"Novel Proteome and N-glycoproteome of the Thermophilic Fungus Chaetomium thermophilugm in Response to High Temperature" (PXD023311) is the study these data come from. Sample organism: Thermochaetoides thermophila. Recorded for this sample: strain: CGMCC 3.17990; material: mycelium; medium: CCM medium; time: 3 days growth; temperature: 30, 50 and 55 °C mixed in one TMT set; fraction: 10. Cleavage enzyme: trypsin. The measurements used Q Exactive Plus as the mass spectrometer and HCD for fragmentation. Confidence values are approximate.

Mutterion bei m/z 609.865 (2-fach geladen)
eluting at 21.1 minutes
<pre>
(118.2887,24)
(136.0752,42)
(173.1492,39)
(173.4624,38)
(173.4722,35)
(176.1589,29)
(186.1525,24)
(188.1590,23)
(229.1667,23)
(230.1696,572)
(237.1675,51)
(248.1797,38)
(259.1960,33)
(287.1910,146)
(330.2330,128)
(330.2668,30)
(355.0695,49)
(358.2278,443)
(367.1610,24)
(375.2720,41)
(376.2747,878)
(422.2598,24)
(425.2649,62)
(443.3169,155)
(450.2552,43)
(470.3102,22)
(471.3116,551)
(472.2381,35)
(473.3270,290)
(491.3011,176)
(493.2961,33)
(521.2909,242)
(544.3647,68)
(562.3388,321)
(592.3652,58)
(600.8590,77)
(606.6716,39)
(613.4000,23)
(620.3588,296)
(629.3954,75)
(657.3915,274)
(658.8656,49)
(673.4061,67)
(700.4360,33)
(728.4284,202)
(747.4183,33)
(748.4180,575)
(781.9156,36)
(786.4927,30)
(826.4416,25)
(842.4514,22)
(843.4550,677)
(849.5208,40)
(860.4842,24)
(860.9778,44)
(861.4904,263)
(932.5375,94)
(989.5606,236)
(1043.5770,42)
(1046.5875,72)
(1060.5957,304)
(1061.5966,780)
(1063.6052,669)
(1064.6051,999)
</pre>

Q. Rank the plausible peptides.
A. [+229.1629]-GAIWADK[+229.1629]
Assignment confidence: very strong, 99%

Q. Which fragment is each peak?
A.
m/z 376.2747: y(1)+
m/z 491.3011: y(2)+
m/z 562.3388: y(3)+
m/z 748.4180: y(4)+
m/z 932.5375: y(6)+
m/z 287.1910: b(1)+
m/z 358.2278: b(2)+
m/z 471.3116: b(3)+
m/z 657.3915: b(4)+
m/z 728.4284: b(5)+
m/z 843.4550: b(6)+
m/z 259.1960: a(1)+
m/z 330.2330: a(2)+
m/z 443.3169: a(3)+
m/z 629.3954: a(4)+
m/z 700.4360: a(5)+
m/z 600.8590: precursor-H2O++
m/z 230.1696: tag ion

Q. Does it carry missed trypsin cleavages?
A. None present.

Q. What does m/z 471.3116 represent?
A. The peak at m/z 471.3116 is assigned to b(3)+, which represents the first 3 residues (GAI), charge 1+.

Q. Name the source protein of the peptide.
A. L-type lectin-like domain-containing protein (CTHT_0024750, G0S5M0, Chaetomium thermophilum), residues 73 to 79.